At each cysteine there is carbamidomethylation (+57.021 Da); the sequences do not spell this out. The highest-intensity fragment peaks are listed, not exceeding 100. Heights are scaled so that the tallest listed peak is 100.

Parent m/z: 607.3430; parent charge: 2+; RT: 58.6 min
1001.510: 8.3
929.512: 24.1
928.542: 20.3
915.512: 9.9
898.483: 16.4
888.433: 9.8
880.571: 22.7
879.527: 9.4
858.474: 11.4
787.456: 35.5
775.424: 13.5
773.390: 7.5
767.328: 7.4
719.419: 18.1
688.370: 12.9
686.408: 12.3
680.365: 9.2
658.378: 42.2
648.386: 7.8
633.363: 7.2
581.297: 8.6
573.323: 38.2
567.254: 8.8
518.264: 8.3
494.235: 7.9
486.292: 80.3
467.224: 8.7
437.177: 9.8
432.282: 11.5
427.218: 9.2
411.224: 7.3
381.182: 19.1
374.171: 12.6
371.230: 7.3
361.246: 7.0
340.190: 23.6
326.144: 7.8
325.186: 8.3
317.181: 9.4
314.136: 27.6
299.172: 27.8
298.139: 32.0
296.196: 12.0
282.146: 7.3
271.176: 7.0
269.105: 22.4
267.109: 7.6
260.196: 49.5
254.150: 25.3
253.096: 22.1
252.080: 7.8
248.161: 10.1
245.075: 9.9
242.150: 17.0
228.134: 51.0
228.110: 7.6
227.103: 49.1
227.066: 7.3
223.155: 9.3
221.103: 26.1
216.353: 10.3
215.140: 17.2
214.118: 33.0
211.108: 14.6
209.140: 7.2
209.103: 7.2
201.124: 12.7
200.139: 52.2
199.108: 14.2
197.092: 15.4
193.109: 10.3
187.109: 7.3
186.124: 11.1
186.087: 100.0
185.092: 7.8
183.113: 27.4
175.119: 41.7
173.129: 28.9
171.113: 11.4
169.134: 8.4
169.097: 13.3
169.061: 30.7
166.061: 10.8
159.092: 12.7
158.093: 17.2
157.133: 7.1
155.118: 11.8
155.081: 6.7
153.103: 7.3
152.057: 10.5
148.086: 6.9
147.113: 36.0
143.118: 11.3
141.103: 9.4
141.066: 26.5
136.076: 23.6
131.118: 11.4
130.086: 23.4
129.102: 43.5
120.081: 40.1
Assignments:
mz,ion
147.113,y1 +K
260.196,y2 +L
486.292,y4 +PE
573.323,y5 +S
686.408,y6 +L
787.456,y7 +T
915.512,y8 +Q
186.087,b2 +AN
299.172,b3 +L
129.102,y1-H2O
130.086,y1-NH3
371.230,y3-H2O
898.483,y8-NH3
169.061,b2-NH3
282.146,b3-NH3
158.093,a2
271.176,a3
314.136,int SPE
340.190,int PEL
427.218,int LSPE
Putative peptide: ANLQTLSPELK
Estimated probability: 99%
PTMs: none
Molecular formula: C53H92N14O18
Theoretical neutral mass: 1212.6714 Da
Precursor error: +0.0 ppm
Backbone bonds with an ion: 8 of 10
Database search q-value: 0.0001
From protein: Sec-independent protein translocase protein TatB (tatB, B4EWD3)
Residues: 70-80
Further peaks fit a co-eluting peptide: VNLDDPEALTK (2+, m/z 607.82): b2 214.118, y2 248.161, y3 361.246, y4 432.282, y6 658.378, y8 888.433, y9 1001.510

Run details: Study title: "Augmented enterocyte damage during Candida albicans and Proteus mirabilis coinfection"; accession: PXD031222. The study covers Candida albicans and Proteus mirabilis HI4320. Experimental condition: strain: HI4320; medium: KBM cell culture medium; treatment: none (unconditioned medium); time: 5 h. The protease here was trypsin. Recorded on Q Exactive HF.